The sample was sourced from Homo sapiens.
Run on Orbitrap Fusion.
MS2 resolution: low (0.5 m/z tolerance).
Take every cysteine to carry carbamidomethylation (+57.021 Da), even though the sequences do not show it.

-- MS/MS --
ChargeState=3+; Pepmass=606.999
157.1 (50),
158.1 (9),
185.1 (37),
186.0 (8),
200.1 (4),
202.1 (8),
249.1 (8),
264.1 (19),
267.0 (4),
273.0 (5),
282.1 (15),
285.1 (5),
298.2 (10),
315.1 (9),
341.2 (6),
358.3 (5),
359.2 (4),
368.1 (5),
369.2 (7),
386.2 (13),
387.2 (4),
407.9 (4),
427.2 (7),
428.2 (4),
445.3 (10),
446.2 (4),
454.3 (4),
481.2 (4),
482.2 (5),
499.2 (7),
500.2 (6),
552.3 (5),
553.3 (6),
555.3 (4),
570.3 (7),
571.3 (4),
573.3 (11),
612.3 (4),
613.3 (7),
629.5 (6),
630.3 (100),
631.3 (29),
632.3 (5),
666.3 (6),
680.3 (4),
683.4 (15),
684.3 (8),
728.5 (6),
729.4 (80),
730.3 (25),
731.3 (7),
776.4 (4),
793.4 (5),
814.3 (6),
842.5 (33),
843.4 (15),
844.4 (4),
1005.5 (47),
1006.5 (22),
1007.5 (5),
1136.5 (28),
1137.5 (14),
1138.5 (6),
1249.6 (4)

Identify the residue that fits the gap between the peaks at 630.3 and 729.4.
The interval measures 99.1 and matches valine (V), residue mass 99.1.

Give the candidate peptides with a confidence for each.
#1 AIIASNIMYIVGQYPR(+10.01) (0.99)

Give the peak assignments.
a2 157.1
y1 or b2 185.1
y2-H2O 264.1
y2 282.1
b3 298.2
a4 341.2
b4 369.2
b8 2+ 407.9
y3-H2O 427.2
y3 445.3
y3 isotope 446.2
b6-H2O 552.3
b6-NH3 553.3
y4-H2O 555.3
b6 570.3
y4 573.3
y5-H2O 612.3
y5-NH3 613.3
y5 630.3
y5 isotope 631.3
b7-NH3 666.3
b7 683.4
b7 isotope 684.3
y6 729.4
y6 isotope 730.3
b8 814.3
y7 842.5
y7 isotope 843.4
y8 1005.5
y8 isotope 1006.5
y9 1136.5
y9 isotope 1137.5
y10 1249.6

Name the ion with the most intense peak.
The peak at m/z 630.3 belongs to y5, i.e. the last 5 residues (GQYPR), charge 1+.

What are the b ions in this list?
b3, b4, b6, b7 and b8.

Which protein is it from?
Exportin-1 (XPO1, O14980), residues 538 to 553.

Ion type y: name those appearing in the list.
y2, y3, y4, y5, y6, y7, y8, y9 and y10.